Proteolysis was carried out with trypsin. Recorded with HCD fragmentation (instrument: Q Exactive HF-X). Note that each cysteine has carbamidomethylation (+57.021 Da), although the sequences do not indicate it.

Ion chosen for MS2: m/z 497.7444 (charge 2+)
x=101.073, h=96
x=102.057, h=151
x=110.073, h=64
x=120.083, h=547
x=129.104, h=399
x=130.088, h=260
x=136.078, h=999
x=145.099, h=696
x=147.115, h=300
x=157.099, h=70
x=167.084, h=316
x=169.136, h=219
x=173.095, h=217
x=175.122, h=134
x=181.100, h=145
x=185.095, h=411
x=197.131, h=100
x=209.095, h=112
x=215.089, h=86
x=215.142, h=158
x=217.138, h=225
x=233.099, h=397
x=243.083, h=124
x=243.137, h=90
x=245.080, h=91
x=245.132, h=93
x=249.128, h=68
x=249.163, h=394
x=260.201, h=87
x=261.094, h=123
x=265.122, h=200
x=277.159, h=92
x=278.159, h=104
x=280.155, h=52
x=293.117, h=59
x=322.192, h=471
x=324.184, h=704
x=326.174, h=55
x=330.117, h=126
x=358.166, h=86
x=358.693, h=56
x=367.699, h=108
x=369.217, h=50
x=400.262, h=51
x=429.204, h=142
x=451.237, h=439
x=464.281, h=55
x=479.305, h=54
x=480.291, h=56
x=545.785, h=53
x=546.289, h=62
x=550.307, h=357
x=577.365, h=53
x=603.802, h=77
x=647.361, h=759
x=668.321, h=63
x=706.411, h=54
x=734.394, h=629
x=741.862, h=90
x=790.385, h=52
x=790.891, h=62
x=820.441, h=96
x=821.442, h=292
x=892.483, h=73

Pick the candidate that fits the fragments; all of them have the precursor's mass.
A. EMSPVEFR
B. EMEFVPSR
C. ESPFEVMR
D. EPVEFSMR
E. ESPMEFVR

A, EMSPVEFR.

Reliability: very high, 99%
What each peak is: a_1 = 102.057, imm F = 120.083, y_1 = 175.122, a_2 = 233.099, b_2-18 = 243.083, b_2 = 261.094, y_2 = 322.192, y_5^2 = 324.184, int PVE = 326.174, b_3-18 = 330.117, y_6-18^2 = 358.693, y_6^2 = 367.699, y_3 = 451.237, y_4 = 550.307, y_5 = 647.361, y_6 = 734.394